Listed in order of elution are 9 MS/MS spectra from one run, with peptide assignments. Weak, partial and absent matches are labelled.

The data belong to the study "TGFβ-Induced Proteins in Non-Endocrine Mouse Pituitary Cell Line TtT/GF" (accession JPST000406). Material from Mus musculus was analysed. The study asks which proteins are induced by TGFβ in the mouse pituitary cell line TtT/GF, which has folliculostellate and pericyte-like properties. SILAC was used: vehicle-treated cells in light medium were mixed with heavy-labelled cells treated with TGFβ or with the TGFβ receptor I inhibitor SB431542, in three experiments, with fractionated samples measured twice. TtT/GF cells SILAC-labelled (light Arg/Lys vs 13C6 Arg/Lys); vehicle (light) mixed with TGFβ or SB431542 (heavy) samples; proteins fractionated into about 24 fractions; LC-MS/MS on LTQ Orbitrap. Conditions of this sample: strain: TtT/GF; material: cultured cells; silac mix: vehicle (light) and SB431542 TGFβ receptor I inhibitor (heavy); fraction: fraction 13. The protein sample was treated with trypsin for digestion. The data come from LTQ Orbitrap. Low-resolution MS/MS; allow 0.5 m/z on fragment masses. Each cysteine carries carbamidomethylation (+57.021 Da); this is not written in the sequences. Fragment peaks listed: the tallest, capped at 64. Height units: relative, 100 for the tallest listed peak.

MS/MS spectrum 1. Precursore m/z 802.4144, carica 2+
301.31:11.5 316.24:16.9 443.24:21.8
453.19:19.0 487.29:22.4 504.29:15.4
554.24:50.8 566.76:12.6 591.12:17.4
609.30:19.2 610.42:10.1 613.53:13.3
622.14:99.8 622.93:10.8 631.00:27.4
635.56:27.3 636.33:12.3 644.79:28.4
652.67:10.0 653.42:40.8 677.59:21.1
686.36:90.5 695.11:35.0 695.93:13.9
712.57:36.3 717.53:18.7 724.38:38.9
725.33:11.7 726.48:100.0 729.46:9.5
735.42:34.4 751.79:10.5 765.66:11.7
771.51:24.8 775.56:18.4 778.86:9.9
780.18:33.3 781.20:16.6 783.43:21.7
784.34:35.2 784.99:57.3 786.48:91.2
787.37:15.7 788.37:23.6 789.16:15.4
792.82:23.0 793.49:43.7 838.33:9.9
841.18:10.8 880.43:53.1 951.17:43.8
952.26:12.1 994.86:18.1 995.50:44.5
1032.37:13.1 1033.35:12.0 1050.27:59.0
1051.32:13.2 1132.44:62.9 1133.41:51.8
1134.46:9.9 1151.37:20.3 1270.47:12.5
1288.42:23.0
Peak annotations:
316.24,y2
453.19,y3
554.24,y4
653.42,y5
880.43,y7
995.50,y8
1132.44,y9
566.76,y9++
631.00,y10++
751.79,y12++
609.30,b5
724.38,b6
838.33,b7
951.17,b8
1050.27,b9
1151.37,b10
1288.42,b11
726.48,b12++
591.12,b5-H2O
1032.37,b9-H2O
1270.47,b11-H2O
793.49,precursor-H2O++
610.42,b5 M+1
725.33,b6 M+1
952.26,b8 M+1
1051.32,b9 M+1
1133.41,y9 M+1
Suggested sequence: TLEQHDNIVTHYK[+6.0201], very high
Backbone bonds with an ion: 11 of 12 | From protein: General vesicular transport factor p115 (Uso1, Q9Z1Z0) | Position in protein: 644-656 | Species: Mus musculus | Precursor neutral mass: 1602.814 Da

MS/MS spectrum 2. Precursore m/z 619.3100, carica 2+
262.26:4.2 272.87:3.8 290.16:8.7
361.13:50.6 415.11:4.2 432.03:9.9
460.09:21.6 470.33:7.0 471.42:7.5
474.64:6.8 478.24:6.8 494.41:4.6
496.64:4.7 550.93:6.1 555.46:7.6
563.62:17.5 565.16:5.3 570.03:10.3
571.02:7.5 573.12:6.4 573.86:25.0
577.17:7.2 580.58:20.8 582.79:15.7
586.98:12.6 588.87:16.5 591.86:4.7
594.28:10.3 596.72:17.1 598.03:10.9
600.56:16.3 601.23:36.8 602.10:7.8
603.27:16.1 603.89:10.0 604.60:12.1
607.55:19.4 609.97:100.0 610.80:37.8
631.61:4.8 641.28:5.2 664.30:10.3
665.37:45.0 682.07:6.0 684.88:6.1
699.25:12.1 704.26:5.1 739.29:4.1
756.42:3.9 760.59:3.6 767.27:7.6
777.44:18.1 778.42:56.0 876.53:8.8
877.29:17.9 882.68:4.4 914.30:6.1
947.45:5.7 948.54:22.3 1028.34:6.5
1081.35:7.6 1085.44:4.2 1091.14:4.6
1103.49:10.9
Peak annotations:
665.37,y6
778.42,y7
948.54,y9
290.16,b2
361.13,b3
460.09,b4
573.12,b5
767.27,b7
914.30,b8
1028.34,b9
1085.44,b10
609.97,precursor-H2O++
Suggested sequence: CEAVIGHFNGK[+6.0201], very high
Backbone bonds with an ion: 8 of 10 | From protein: RNA-binding motif, single-stranded-interacting protein 1 (Rbms1, Q91W59) | Position in protein: 194-204 | Species: Mus musculus | Precursor neutral mass: 1236.605 Da

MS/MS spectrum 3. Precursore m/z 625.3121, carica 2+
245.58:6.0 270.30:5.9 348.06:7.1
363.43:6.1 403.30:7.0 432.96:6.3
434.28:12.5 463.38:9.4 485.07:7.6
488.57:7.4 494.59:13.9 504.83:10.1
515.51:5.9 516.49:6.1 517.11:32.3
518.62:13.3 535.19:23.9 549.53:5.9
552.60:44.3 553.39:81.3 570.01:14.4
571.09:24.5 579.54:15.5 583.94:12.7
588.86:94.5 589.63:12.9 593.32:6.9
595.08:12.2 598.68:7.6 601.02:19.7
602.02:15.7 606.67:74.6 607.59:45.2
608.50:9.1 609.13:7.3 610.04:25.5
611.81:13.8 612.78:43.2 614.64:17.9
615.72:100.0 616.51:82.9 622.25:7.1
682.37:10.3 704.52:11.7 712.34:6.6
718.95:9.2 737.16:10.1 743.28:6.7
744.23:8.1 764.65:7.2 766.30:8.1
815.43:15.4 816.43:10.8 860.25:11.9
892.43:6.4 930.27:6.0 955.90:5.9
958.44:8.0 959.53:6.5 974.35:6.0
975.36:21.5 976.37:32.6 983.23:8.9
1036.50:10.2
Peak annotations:
517.11,y4
976.37,y8
434.28,b3
958.44,y8-H2O
Suggested sequence: CLCAIDIHNK[+6.0201], moderate
Precursor neutral mass: 1248.610 Da

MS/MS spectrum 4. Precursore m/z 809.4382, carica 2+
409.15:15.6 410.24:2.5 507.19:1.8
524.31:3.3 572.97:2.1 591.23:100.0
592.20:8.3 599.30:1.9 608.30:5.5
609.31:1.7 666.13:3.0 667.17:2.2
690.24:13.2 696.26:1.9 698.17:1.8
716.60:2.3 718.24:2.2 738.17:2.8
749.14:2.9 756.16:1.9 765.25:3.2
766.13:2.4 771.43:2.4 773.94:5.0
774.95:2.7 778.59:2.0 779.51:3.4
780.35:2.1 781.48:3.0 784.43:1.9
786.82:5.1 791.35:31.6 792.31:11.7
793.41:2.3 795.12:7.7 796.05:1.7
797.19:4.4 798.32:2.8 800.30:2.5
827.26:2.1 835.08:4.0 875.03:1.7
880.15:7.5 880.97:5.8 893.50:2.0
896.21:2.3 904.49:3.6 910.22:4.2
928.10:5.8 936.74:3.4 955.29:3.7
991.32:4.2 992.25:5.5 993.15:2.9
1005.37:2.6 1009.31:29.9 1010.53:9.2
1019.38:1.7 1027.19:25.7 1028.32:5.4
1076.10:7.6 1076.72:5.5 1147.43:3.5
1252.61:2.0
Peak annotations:
591.23,y6
690.24,y7
791.35,y8
904.49,y9
1147.43,y12
827.26,b8
1027.19,b10
1252.61,b13
1009.31,b10-H2O
592.20,y6 M+1
792.31,y8 M+1
1028.32,b10 M+1
Suggested sequence: LTQQAGDLTVPAGGQR[+6.0201], very high
Backbone bonds with an ion: 6 of 15 | From protein: Arfaptin-1 (Arfip1, G5E8V9) | Position in protein: 88-103 | Species: Mus musculus | Precursor neutral mass: 1616.862 Da

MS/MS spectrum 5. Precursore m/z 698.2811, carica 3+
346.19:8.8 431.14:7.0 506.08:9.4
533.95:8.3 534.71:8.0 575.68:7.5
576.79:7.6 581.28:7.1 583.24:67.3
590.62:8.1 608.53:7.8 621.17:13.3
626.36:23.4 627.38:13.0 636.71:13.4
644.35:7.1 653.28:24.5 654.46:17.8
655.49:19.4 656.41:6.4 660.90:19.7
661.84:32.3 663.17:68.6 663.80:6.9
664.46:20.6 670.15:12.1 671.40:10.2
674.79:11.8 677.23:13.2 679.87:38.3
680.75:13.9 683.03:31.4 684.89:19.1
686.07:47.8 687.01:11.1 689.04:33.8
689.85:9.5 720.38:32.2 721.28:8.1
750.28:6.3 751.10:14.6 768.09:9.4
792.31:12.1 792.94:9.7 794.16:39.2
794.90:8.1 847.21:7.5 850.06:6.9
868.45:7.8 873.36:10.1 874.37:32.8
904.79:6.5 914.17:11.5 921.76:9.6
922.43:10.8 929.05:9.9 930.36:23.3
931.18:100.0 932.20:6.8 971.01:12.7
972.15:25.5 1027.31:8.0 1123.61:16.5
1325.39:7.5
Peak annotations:
720.38,y6
1325.39,y11
663.17,y11++
794.16,y13++
874.37,y14++
931.18,y15++
346.19,b3
506.08,b4
653.28,b5
768.09,b6
922.43,y15-H2O++
750.28,b6-H2O
751.10,b6-NH3
583.24,y5 or y10++
721.28,y6 M+1
Suggested sequence: CANCFDCPGCMHTLSTR[+6.0201], very high
Backbone bonds with an ion: 6 of 16 | From protein: Dynactin subunit 4 (Dctn4, Q8CBY8) | Position in protein: 70-86 | Species: Mus musculus | Precursor neutral mass: 2091.821 Da

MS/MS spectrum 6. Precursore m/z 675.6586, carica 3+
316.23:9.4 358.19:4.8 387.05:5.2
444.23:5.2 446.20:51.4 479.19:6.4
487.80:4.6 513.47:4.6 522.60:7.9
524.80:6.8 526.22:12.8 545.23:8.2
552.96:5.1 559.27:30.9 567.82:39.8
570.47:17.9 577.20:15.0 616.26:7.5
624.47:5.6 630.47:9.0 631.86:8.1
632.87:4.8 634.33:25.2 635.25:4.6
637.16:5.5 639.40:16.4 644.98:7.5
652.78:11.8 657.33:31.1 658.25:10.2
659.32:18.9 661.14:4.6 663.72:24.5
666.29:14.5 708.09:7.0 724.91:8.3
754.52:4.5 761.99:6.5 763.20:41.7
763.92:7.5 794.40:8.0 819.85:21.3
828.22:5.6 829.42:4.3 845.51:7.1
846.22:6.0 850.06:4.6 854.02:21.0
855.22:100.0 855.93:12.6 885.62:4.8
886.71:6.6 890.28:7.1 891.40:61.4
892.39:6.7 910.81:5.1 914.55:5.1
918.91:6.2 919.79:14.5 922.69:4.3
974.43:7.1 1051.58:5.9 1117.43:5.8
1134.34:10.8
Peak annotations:
577.20,y5
634.33,y6
794.40,y7
891.40,y8
446.20,y8++
1051.58,y9
526.22,y9++
659.32,y11++
763.20,y13++
819.85,y14++
855.22,y15++
919.79,y16++
316.23,b2
387.05,b3
637.16,b5
845.51,b7
974.43,b8
487.80,b8++
1134.34,b9
567.82,b9++
724.91,b12++
635.25,y6 M+1
892.39,y8 M+1
Suggested sequence: WEALHAHECPCGPSLVR[+6.0201], very high
Backbone bonds with an ion: 12 of 16 | From protein: Holocytochrome c-type synthase (Hccs, P53702) | Position in protein: 172-188 | Species: Mus musculus | Precursor neutral mass: 2023.954 Da

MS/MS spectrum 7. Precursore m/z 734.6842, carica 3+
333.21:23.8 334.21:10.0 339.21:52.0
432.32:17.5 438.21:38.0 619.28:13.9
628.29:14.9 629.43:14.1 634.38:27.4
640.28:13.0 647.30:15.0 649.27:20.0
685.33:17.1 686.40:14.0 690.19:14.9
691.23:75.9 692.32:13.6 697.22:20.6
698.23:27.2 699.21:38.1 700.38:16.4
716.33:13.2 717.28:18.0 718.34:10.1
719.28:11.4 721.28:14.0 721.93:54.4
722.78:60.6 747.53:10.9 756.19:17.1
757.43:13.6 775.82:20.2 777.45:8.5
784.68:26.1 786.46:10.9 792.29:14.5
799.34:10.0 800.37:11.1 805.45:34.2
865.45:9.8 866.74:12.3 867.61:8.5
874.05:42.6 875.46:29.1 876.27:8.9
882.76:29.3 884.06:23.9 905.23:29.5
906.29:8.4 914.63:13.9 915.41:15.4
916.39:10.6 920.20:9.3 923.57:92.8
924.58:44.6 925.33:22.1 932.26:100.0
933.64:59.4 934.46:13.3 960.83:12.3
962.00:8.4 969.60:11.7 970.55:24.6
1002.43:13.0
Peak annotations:
339.21,y3
438.21,y4
634.38,y6
805.45,y8
649.27,y12++
792.29,b7
619.28,b11++
699.21,b12++
756.19,b13++
882.76,b16++
932.26,b17++
960.83,b18++
874.05,b16-H2O++
923.57,b17-H2O++
Suggested sequence: NMVHPNVICDGCNGPVVGTR[+6.0201], high
Backbone bonds with an ion: 9 of 19 | From protein: Sequestosome-1 (Sqstm1, Q64337) | Position in protein: 120-139 | Species: Mus musculus | Precursor neutral mass: 2201.031 Da

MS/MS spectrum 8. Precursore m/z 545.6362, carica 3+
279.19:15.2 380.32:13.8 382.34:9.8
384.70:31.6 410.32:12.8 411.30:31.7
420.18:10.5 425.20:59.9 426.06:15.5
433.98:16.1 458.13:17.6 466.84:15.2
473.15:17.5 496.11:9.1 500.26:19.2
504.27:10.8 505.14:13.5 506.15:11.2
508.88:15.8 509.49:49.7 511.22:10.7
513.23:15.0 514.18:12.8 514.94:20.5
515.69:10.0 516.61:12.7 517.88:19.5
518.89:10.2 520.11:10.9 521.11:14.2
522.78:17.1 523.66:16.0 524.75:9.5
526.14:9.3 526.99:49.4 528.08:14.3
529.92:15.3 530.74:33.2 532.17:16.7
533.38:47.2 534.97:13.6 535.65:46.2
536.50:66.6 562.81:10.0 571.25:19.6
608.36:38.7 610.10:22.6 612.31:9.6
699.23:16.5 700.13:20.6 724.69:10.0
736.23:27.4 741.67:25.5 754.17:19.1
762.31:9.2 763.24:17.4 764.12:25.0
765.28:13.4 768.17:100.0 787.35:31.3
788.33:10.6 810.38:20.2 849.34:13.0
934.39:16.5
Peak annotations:
608.36,y5
768.17,y6
384.70,y6++
513.23,y9++
511.22,b6
610.10,b7
754.17,b9
433.98,b10++
741.67,b15++
425.20,b10-H2O++
562.81,y10++ or b12-H2O++
Suggested sequence: APAVATVGSICDLNLK[+6.0201], moderate
Precursor neutral mass: 1633.887 Da

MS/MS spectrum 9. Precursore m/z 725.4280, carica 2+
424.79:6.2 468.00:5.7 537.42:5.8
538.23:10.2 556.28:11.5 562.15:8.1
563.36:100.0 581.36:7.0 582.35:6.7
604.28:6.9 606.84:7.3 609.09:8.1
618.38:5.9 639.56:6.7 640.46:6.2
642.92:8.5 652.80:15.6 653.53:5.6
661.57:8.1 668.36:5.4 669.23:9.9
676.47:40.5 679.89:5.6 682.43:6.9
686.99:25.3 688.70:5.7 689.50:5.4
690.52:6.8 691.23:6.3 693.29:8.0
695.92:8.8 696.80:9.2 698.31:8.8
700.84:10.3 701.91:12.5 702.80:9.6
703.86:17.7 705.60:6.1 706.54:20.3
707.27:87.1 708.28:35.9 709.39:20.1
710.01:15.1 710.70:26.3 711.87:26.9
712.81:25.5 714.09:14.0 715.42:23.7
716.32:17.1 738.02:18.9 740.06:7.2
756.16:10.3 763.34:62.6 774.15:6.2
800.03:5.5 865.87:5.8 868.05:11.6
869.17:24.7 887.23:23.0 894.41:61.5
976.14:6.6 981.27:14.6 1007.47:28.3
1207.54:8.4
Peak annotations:
563.36,y5
676.47,y6
763.34,y7
894.41,y8
1007.47,y9
1207.54,y11
604.28,y11++
556.28,b5
774.15,b7
887.23,b8
538.23,b5-H2O
756.16,b7-H2O
669.23,b6-H2O or y12++
Suggested sequence: IESILMSLPLTAR[+6.0201], very high
Backbone bonds with an ion: 6 of 12 | From protein: Oxygen-dependent coproporphyrinogen-III oxidase, mitochondrial (Cpox, P36552) | Position in protein: 403-415 | Species: Mus musculus | Precursor neutral mass: 1448.841 Da